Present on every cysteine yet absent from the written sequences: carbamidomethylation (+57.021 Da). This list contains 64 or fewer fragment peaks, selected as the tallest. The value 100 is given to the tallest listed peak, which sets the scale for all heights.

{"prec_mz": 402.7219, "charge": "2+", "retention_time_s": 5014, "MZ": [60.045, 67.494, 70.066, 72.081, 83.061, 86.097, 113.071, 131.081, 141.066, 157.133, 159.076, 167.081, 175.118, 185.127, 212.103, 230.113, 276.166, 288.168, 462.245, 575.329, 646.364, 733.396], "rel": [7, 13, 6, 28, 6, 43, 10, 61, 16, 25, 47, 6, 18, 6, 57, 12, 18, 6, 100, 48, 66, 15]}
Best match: ASALWTR
ID confidence: 0.99
Close rivals: none
Monoisotopic mass: 803.4290 Da
Error: +0.3 ppm
Bond coverage: 6 of 6
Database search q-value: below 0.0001
Taxon: Pseudomonas putida
Precursor neutral mass: 803.429 Da
Order not shown by the fragments: none
Ions assigned:
60.045	immonium S
86.097	immonium L/I
131.081	a(2)
141.066	b(2)-H2O
157.133	internal AL-CO
159.076	b(2)
175.118	y(1)
185.127	internal AL
212.103	b(3)-H2O
230.113	b(3)
276.166	y(2)
288.168	y(4)^2
462.245	y(3)
575.329	y(4)
646.364	y(5)
733.396	y(6)

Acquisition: Sample origin: Pseudomonas putida KT2440. Conditions of this sample: strain: PaW85 (KT2440 isogenic); material: whole cells; genotype: wild type; medium: M9 glucose + casamino acids; time: mid-log phase. Protein cleavage by trypsin. Data were collected on LTQ Orbitrap XL.